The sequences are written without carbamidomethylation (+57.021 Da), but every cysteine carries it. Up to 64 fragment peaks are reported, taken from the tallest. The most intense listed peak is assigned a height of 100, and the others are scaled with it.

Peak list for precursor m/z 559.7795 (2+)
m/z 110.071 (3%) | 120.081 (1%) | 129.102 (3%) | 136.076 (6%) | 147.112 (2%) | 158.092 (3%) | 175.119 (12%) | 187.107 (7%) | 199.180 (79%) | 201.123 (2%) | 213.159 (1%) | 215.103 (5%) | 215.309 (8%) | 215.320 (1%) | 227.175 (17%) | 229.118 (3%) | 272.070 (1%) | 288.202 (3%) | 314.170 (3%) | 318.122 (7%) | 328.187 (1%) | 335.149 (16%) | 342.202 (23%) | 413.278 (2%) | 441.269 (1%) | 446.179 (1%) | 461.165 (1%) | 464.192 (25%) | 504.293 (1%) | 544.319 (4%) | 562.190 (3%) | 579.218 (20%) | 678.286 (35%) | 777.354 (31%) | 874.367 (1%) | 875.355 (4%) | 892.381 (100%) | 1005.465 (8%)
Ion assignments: [(158.092, "y1-NH3"), (175.119, "y1"), (187.107, "int. DV-CO"), (199.180, "a2"), (201.123, "int. ID-CO"), (215.103, "int. DV"), (227.175, "b2"), (229.118, "int. ID"), (314.170, "int. DVV"), (318.122, "y2-NH3"), (328.187, "int. IDV"), (335.149, "y2"), (342.202, "b3"), (413.278, "a4"), (441.269, "b4"), (446.179, "y3-H2O"), (464.192, "y3"), (562.190, "y4-NH3"), (579.218, "y4"), (678.286, "y5"), (777.354, "y6"), (874.367, "y7-H2O"), (875.355, "y7-NH3"), (892.381, "y7"), (1005.465, "y8")]
Peptide candidates:
  LIDVVDECR (prob. 99%)
PTMs: only the fixed ones; Elemental formula: C46H79N13O17S; Theoretical neutral mass: 1117.5438 Da; Precursor error: +0.6 ppm; Matched intensity: 92%; Bond coverage: 8 of 8; Neutral mass: 1117.544 Da

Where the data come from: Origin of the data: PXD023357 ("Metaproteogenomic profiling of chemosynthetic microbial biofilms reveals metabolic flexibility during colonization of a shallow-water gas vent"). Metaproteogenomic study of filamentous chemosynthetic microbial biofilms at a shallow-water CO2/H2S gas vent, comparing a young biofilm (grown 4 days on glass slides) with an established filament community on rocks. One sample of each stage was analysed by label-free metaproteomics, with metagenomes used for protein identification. Conditions of this sample: organism: microbial mat metagenome (Epsilon- and Gammaproteobacteria); material: filamentous microbial biofilm; setting: shallow-water marine gas vent, about 3 m depth; extract: total protein, Laemmli buffer and urea, in-gel trypsin digest; method: label-free nanoLC-MS/MS, C18, Q Exactive HF, data-dependent acquisition. For digestion, trypsin was used.